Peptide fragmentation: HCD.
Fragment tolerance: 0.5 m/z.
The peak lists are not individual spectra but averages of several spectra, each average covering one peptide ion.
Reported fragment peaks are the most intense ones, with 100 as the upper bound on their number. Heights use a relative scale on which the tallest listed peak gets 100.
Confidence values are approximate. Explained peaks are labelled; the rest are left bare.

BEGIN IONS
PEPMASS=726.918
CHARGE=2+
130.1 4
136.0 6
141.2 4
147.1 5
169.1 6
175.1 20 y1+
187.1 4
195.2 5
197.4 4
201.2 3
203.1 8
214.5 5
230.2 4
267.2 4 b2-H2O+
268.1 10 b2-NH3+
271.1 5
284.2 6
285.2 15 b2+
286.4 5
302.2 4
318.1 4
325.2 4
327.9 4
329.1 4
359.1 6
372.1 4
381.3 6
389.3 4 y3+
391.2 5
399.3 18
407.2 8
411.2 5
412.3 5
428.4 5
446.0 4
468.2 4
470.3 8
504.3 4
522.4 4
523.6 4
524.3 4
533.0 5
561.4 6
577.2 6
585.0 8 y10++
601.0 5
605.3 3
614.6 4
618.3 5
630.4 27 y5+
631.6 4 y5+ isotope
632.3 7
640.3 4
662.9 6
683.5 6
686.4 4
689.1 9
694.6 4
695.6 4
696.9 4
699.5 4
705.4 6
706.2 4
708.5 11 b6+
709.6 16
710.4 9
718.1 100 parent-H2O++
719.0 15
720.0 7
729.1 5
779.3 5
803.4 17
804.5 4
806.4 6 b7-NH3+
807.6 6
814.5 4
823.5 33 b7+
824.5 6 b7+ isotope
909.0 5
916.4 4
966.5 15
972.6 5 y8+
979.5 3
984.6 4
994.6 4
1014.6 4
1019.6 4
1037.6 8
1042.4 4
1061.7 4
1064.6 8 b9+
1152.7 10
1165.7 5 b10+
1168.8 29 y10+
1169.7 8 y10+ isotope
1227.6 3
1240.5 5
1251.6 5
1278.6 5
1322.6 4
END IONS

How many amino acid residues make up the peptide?
The peptide has 12 residues.

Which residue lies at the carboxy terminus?
Arginine (R)

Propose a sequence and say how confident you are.
QRPVNLDLQTIR
Reliability: very strong, 99%

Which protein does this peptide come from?
Succinate dehydrogenase cytochrome b556 subunit (sdhC, P69054), residues 8 to 19.

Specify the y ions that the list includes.
y1, y3, y5, y8 and y10.

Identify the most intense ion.
It is parent-H2O++ at m/z 718.1: the whole peptide after loss of water.

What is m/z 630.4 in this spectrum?
The peak at m/z 630.4 is y5+: the last 5 residues (LQTIR), charge 1+.